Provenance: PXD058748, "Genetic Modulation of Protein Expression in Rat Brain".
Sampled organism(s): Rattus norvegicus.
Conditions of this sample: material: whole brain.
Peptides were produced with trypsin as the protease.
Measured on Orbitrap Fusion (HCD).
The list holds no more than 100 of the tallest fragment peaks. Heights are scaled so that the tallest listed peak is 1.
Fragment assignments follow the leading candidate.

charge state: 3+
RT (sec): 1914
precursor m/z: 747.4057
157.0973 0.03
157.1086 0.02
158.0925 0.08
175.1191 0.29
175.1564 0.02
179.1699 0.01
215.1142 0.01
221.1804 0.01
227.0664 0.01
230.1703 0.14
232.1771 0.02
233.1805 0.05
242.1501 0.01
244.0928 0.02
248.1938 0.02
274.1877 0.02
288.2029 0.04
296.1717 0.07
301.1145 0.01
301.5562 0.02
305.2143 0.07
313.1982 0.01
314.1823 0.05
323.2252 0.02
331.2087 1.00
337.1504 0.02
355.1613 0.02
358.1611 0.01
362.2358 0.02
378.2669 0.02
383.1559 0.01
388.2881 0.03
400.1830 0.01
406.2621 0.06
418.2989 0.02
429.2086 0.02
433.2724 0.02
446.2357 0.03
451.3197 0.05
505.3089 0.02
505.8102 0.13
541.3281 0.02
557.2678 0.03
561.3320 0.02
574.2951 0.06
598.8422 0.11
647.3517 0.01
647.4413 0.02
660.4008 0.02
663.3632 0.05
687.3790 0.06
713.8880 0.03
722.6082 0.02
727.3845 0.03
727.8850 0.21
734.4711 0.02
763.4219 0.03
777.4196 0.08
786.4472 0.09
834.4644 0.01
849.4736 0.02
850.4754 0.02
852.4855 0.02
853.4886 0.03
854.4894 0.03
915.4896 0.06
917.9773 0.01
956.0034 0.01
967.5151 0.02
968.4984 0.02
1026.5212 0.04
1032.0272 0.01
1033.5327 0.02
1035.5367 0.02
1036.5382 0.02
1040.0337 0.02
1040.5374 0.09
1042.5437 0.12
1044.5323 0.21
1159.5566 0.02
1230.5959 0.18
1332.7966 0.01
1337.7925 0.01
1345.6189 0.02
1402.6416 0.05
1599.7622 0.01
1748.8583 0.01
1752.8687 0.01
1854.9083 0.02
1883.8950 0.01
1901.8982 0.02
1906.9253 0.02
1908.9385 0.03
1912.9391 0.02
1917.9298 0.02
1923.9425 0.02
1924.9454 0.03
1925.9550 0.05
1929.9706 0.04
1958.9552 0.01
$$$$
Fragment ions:
ion	m/z
y1 +R	175.12
y2 +V	274.19
y3 +G	331.21
y4 +D	446.24
y5 +Q	574.30
y6 +I	687.38
y7 +V	786.45
y8 +E	915.49
y9 +E	1044.53
y10 +D	1159.56
y11 +A	1230.60
y12 +D	1345.62
y13 +G	1402.64
y14 2+ +K[TMTpro]	917.98
b1 +[TMTpro]-T	406.26
b4 2+ +K[TMTpro]GD	505.81
b5 2+ +A	541.33
b6 2+ +D	598.84
b7 2+ +E	663.36
b8 2+ +E	727.89
b9 2+ +V	777.42
y1-H2O	157.11
y1-NH3	158.09
y3-H2O	313.20
y3-NH3	314.18
y4-NH3	429.21
y5-NH3	557.27
y9-H2O	1026.52
a1	378.27
int. GV	157.10
int. IQ	242.15
int. QD	244.09
int. QDG	301.11
int. EEV	358.16
int. QDGV	400.18
intact tag	305.21
Top hit: [TMTpro]-TK[TMTpro]GDADEEVIQDGVR
Confidence in the match: near certain, 99%
Runners-up: nothing close
PTMs: a TMTpro tag on the N-terminus and a TMTpro tag on K2; Molecular formula: C82[13C]14H160N22[15N]4O34; Theoretical neutral mass: 2239.1941 Da; Cleavages seen: 14 of 14; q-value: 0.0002; Protein match: Iron-sulfur cluster assembly 1 homolog, mitochondrial (Isca1, Q80W96)